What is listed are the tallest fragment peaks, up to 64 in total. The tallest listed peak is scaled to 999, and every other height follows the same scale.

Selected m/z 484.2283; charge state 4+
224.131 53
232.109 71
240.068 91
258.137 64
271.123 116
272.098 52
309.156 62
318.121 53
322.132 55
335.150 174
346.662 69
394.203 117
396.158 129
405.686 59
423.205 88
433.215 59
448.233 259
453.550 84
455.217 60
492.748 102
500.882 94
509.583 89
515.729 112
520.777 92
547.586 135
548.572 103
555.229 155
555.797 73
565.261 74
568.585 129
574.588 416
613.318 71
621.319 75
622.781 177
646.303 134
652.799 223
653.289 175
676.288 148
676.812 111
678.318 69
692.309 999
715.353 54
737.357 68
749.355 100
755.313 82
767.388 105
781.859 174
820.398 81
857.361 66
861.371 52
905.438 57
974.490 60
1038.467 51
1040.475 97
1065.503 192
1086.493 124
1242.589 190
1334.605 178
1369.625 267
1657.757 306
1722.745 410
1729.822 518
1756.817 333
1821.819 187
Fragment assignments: 318.121 -> y2-NH3; 335.150 -> y2; 346.662 -> y5 2+; 448.233 -> y3; 574.588 -> y13 3+; 652.799 -> y10 2+; 692.309 -> y5; 767.388 -> b6; 820.398 -> y6; 861.371 -> y13 2+; 1038.467 -> y8; 1242.589 -> b10; 1369.625 -> y11-CH4SO; 1756.817 -> y14-CH4SO
Potential peptides:
#1 LVC[Carbamidomethyl]KEHEAM[Oxidation]KDELC[Carbamidomethyl]R: 99%
Modified residues: carbamidomethylation on C3, oxidation on M9 and carbamidomethylation on C14
Precursor error: -0.8 ppm
Intensity explained: 35%
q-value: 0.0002
Source protein: Microfibrillar-associated protein 5 (MFAP5, Q13361)
Position in protein: 127-141
Taxon: Homo sapiens
Neutral mass: 1932.884 Da

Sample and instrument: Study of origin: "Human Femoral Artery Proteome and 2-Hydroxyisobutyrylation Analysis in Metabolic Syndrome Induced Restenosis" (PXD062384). The sample was obtained from Homo sapiens. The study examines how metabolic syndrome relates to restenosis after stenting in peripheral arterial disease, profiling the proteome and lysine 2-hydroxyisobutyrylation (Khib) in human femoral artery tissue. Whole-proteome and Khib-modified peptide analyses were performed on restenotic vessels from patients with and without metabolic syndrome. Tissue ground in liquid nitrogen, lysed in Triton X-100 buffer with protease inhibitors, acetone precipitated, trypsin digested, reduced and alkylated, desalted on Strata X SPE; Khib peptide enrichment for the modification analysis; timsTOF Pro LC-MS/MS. Protease used: trypsin. The mass spectrometer used for acquisition was timsTOF Pro. Note that fragments of known charge are reported as if singly charged.